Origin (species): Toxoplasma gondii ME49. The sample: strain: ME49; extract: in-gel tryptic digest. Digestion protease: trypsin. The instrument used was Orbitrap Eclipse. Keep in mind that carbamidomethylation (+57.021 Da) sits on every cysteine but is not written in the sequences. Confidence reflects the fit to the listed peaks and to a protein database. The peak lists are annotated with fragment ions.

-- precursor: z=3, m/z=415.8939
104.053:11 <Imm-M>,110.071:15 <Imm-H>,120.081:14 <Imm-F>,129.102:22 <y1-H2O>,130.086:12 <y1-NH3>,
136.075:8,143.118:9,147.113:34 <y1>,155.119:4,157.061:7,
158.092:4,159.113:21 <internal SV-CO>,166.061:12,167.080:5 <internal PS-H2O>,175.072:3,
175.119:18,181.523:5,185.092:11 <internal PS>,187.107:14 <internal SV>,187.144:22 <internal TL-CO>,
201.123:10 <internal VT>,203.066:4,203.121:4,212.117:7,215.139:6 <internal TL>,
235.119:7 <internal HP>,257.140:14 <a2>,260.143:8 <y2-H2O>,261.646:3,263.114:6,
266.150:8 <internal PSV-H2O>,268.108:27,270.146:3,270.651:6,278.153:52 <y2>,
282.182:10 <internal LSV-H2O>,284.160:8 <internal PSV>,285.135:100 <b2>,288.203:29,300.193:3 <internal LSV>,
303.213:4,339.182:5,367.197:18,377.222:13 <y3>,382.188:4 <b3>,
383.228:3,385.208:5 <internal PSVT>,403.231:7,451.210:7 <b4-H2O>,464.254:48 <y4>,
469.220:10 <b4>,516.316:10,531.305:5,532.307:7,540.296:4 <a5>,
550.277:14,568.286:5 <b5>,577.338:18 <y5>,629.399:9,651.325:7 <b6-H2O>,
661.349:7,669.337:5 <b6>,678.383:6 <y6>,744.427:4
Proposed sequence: FHPSVTLSVMK
Match probability: 99%
Close rivals: nothing close
Modified residues: none
Formula: C57H92N14O15S
Precursor mass error: +0.9 ppm
Matched intensity: 68%
Source protein: glutamate dehydrogenase (NADP(+)) (TGME49_293180, A0A125YZM4)
Protein positions: 222-232
Observed mass: 1244.660 Da